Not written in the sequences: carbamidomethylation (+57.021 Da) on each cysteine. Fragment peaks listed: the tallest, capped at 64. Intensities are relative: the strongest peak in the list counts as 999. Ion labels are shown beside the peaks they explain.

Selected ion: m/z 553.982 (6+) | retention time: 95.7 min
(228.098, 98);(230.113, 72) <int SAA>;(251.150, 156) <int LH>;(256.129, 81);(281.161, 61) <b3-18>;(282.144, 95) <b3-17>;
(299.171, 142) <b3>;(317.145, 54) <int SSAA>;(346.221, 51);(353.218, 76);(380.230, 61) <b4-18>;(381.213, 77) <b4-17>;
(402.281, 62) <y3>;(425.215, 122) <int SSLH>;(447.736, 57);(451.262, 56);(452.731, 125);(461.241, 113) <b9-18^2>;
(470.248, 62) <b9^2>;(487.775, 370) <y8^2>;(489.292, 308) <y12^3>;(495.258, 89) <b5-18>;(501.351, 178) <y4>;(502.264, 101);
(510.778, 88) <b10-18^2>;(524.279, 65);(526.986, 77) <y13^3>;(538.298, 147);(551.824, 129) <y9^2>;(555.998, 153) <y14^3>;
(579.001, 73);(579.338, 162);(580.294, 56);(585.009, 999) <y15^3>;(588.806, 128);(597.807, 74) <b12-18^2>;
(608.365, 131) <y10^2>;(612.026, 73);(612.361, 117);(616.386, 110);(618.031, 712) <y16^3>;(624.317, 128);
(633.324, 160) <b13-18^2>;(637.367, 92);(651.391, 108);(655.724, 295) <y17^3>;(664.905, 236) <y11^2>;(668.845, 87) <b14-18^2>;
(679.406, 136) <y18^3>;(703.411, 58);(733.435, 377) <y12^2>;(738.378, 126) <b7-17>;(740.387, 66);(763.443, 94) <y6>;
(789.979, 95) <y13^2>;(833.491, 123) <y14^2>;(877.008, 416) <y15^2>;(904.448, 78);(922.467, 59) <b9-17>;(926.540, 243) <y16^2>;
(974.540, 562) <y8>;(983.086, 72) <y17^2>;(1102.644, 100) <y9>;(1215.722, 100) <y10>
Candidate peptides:
- QAVVDKNPSVSSAALVSSLHLLKPNFDVVKR [0.99]
Elemental formula: C148H248N42O44 | Monoisotopic mass: 3317.8460 Da | Intensity explained: 78% | Bond coverage: 16 of 30 | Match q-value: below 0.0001 | Protein match: Coatomer subunit gamma (NEMVEDRAFT_v1g186367, A7S6Q5) | Position in protein: 146-176 | Organism: Nematostella vectensis | Neutral mass: 3317.848 Da | Order taken from the database: Q1-V3, V4-S9, V10-A13, P24-N25, F26-D27, V29-R31

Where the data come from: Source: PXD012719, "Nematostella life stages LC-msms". The sample originates from Nematostella vectensis. Digestion: trypsin. The instrument in this experiment was Q Exactive; ions were fragmented by HCD.